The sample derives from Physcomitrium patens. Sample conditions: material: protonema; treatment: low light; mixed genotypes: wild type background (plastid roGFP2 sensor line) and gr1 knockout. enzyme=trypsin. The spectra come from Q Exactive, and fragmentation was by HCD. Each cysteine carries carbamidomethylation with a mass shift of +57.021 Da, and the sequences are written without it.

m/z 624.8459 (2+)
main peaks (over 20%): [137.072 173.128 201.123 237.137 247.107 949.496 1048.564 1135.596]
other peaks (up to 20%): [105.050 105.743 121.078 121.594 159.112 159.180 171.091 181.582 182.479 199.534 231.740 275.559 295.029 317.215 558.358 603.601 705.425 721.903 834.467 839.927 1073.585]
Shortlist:
1) ISVDEFLQGIK, 0.99
Mods: none
Error: +0.9 ppm
Explained intensity: 37%
Bonds covered: 7 of 10
Source protein: EF-hand domain-containing protein (LOC112279966, A0A2K1KT83)
Measured neutral mass: 1247.677 Da
What each peak is: 1135.596: y10; 201.123: b2; 949.496: y8; 173.128: a2; 1048.564: y9; 558.358: y5; 834.467: y7; 317.215: y3; 705.425: y6